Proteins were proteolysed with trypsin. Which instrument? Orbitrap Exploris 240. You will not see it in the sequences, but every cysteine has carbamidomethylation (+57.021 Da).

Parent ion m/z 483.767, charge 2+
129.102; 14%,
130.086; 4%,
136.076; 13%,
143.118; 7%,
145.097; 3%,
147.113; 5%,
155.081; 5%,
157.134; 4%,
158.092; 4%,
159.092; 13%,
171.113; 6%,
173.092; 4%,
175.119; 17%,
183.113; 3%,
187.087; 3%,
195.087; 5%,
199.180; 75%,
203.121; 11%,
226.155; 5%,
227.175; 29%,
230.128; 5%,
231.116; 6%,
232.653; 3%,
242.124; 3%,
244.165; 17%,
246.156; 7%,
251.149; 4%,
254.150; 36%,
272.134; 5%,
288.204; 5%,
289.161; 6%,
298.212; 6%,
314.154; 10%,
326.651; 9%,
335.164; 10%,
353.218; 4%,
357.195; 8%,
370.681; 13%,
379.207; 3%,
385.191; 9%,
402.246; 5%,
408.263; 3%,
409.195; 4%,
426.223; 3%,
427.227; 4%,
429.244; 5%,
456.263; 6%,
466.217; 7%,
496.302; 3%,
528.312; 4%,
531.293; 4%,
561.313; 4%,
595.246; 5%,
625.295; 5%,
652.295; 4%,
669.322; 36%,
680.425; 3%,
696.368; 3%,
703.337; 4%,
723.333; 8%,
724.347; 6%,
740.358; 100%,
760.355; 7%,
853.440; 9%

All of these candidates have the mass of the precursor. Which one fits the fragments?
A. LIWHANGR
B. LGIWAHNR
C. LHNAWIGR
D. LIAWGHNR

Answer: D
b and y ion matches: 6 for A, 6 for B, 4 for C and 12 for D.

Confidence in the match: 99%
Assigned peaks: y1-NH3 = 158.09; immonium W = 159.09; y1 = 175.12; GH internal = 195.09; a2 = 199.18; b2 = 227.18; y4²⁺ = 242.12; y2-NH3 = 272.13; y2 = 289.16; b3 = 298.21; y5-NH3²⁺ = 326.65; y5²⁺ = 335.16; y6²⁺ = 370.68; y3-NH3 = 409.20; y3 = 426.22; y7²⁺ = 427.23; y4-NH3 = 466.22; y5-NH3 = 652.30; y5 = 669.32; y6-NH3 = 723.33; y6 = 740.36; y7 = 853.44